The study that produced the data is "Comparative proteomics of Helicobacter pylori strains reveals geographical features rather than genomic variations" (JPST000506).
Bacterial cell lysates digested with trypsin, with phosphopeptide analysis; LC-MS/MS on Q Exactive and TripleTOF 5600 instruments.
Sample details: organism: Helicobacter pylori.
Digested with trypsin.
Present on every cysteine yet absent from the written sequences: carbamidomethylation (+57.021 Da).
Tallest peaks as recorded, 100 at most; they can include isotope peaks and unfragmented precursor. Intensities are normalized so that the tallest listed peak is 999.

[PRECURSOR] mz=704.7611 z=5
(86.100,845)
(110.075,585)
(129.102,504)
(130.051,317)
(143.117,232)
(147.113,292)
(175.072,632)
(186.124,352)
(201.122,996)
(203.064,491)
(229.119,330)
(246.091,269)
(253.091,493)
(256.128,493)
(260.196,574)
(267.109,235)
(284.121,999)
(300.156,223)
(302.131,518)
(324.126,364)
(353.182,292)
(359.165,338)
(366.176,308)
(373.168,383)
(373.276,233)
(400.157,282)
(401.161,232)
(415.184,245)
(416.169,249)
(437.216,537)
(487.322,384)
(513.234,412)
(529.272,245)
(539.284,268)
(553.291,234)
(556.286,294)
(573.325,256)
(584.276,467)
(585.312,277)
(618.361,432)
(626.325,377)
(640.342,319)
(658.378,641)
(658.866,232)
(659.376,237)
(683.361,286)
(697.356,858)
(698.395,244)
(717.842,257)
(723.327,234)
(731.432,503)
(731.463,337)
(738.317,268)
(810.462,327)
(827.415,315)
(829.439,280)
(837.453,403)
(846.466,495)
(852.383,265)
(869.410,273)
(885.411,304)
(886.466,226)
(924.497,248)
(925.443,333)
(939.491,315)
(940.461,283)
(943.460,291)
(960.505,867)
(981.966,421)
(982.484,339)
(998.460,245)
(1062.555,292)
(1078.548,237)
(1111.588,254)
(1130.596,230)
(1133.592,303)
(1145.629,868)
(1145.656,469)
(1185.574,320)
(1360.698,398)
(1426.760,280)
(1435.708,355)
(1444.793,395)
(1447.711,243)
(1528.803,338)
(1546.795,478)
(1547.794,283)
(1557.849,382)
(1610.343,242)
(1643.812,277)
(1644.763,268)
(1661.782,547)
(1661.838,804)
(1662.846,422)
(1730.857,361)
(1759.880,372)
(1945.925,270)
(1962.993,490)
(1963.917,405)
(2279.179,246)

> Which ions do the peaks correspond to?
  147.113 y1
  260.196 y2
  373.276 y3
  487.322 y4
  618.361 y5
  731.432 y6
  846.466 y7
  960.505 y8
  1145.629 y10
  573.325 y10++
  658.378 y12++
  1444.793 y13
  1557.849 y14
  886.466 y16++
  203.064 b2
  302.131 b3
  373.168 b4
  885.411 b8
  1111.588 b10
  556.286 b10++
  717.842 b13++
  1661.838 b15
  1962.993 b18
  981.966 b18++
  129.102 y1-H2O
  829.439 y7-NH3
  1426.760 y13-H2O
  284.121 b3-H2O
  1643.812 b15-H2O
  1644.763 b15-NH3
  1730.857 b16-H2O
  1945.925 b18-NH3
  175.072 a2
  300.156 internal ALD
  324.126 internal EHG
  366.176 internal LDH
  400.157 internal DHF
  1662.846 b15 M+1

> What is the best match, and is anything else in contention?
1. DSVALDHFLIEHGINSVDIEGIGKNDLMNLLK - high, 99%

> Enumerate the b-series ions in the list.
b2, b3, b4, b8, b10, b13, b15 and b18.